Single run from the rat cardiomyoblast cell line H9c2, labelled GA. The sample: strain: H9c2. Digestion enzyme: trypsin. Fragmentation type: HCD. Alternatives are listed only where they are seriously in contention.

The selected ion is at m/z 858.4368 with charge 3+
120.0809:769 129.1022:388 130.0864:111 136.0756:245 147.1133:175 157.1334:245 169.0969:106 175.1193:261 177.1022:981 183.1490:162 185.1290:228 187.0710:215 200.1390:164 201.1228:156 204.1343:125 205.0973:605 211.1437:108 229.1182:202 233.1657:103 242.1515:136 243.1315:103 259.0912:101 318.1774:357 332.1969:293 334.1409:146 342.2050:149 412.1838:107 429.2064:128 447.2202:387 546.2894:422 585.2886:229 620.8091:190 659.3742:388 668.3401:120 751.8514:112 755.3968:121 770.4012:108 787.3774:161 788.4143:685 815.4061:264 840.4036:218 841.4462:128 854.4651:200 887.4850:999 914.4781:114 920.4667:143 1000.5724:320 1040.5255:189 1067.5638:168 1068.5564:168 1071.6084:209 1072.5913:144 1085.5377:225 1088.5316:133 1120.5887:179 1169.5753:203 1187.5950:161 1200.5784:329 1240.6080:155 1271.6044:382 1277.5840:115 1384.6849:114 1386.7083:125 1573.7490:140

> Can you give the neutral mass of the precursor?
M = (m/z − 1.00728) × 3 = 2572.289 Da.

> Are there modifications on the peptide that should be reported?
The answer is no.

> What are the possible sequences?
  GFEPASLKEEVGEEAIVELVENGK	secure, 99%

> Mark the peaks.
887.4850  y8+
177.1022  a2+
120.0809  immonium F
788.4143  y7+
205.0973  b2+
546.2894  y5+
129.1022  y1-H2O+
659.3742  y6+
447.2202  y4+
318.1774  y3+
1000.5724  y9+
157.1334  internal-AI-CO
185.1290  internal-AI
187.0710  internal-GE
1071.6084  y10+
1169.5753  b11-H2O+
229.1182  internal-EV
1120.5887  y21++
147.1133  y1+
787.3774  b15++
1187.5950  b11+
201.1228  internal-SL
342.2050  internal-IVE
334.1409  b3+
1573.7490  b15+
1088.5316  b10+
429.2064  y4-H2O+
204.1343  y2+
1386.7083  y13+
751.8514  b14++
130.0864  y1-NH3+
770.4012  y7-H2O+
169.0969  internal-PA
259.0912  internal-EE

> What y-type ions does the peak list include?
y1, y2, y3, y4, y5, y6, y7, y8, y9, y10, y13 and y21.